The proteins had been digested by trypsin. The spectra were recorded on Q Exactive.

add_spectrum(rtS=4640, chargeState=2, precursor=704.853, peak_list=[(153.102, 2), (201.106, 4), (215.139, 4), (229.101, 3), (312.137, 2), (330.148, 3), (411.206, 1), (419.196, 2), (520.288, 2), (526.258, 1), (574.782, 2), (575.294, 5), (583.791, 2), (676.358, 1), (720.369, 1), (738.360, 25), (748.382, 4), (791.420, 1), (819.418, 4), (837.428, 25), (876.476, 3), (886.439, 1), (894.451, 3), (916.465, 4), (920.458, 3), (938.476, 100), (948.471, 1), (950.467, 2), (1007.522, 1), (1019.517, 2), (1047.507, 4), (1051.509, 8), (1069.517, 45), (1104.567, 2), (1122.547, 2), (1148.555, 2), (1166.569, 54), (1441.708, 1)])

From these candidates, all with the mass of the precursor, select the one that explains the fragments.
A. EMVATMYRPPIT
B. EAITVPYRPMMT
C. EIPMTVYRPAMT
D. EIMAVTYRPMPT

C
Matching b and y ions: 0 for A, 0 for B, 8 for C and 2 for D.

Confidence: almost certain
What each peak is: 419.20 = y4+; 575.29 = y5+; 738.36 = y6+; 837.43 = y7+; 938.48 = y8+; 1069.52 = y9+; 1166.57 = y10+; 583.79 = y10++; 819.42 = y7-H2O+; 920.46 = y8-H2O+; 1051.51 = y9-H2O+; 526.26 = y9-H2O++; 1148.56 = y10-H2O+; 574.78 = y10-H2O++; 215.14 = a2+; 201.11 = internal-PM-CO; 229.10 = internal-PM; 312.14 = internal-PMT-H2O; 330.15 = internal-PMT; 520.29 = internal-TVYR; 748.38 = internal-PMTVYR